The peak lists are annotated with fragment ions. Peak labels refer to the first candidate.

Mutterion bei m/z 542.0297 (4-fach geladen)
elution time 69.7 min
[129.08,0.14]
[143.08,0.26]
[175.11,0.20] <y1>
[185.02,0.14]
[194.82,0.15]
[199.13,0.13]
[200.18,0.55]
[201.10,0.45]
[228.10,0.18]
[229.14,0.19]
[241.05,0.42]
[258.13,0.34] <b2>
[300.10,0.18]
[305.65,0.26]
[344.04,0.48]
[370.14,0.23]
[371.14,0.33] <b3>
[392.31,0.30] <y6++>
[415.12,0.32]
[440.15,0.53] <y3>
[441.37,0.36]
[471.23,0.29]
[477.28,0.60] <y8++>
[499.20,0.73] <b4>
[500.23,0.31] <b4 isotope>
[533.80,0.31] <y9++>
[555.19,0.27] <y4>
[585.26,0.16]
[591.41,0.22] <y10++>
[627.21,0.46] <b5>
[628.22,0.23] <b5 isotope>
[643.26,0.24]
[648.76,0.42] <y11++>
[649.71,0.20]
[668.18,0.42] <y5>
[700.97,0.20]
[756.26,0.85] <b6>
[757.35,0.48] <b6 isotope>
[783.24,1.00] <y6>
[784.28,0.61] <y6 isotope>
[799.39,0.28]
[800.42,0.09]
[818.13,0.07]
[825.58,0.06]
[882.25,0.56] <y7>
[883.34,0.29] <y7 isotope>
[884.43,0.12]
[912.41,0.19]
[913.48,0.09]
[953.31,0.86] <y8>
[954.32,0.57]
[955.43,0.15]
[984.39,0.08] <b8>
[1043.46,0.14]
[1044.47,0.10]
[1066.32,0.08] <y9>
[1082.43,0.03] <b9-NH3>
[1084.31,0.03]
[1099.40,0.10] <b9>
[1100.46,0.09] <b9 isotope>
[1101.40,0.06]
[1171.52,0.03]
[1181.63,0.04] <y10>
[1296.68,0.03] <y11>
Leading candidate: TRLQQELDDIAVDLDHQR [confident]
Modifications: none
Chemical formula: C90H149N29O33
Theoretical neutral mass: 2164.0873 Da
Mass error: +1.1 ppm
Cleavages seen: 15 of 17
Protein match: Myosin-9 (myh9.S, A0A1L8GGP5)
Location: 1416-1433
Species: Xenopus laevis
Residues whose order the peaks leave open: T1-R2, H16-Q17

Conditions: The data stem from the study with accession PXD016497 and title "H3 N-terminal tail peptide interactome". Sampled organism(s): Xenopus laevis. Sample details: material: egg extract; extract: biotinylated H3.3 N-terminal tail peptide pull-down, streptavidin beads. Cleavage enzyme: trypsin. Mass spectrometer Orbitrap Fusion, fragmentation HCD. MS2 resolution: low (0.5 m/z tolerance).